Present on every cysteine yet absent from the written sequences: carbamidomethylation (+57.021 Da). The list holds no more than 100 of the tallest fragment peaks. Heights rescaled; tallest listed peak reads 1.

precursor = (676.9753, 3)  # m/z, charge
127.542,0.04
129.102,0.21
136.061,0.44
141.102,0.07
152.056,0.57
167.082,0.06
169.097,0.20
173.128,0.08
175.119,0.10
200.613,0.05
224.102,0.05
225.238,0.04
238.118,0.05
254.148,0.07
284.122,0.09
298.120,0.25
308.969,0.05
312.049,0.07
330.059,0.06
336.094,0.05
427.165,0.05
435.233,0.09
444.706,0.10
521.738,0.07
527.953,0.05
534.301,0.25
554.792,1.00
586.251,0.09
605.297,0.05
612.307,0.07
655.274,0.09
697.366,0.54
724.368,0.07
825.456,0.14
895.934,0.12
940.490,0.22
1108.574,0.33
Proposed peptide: APS(+79.97)PMEIDPADKYVYPR
Estimated confidence: almost certain
Mods: phosphorylation on S3; Molecular formula: C88H134N21O30PS; Mass error: -1.1 ppm; Share of listed intensity explained: 57%; Backbone bonds with an ion: 10 of 16; From protein: Exophilin-5 (EXPH5, Q8NEV8); Location: 391-407; Measured neutral mass: 2027.904 Da; Residues the ladder does not order: A1-P2, P4-I7, P9-A10, Y15-P16
Peak identities:
175.119 → y1
435.233 → y3
534.301 → y4
697.366 → y5
825.456 → y6
940.490 → y7
1108.574 → y9
554.792 → y9++
612.307 → y10++
169.097 → b2
336.094 → b3
724.368 → y12-H2O++
238.118 → b3-H3PO4
141.102 → a2
284.122 → internal DPA
586.251 → internal PMEID

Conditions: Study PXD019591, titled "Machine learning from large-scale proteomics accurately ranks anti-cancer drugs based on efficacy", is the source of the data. Sample: Homo sapiens. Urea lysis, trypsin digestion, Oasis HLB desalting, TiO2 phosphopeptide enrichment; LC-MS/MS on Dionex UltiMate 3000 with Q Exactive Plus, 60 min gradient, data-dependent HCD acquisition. Experimental condition: material: cancer cell line. Proteolysis: trypsin. MS used: Q Exactive Plus.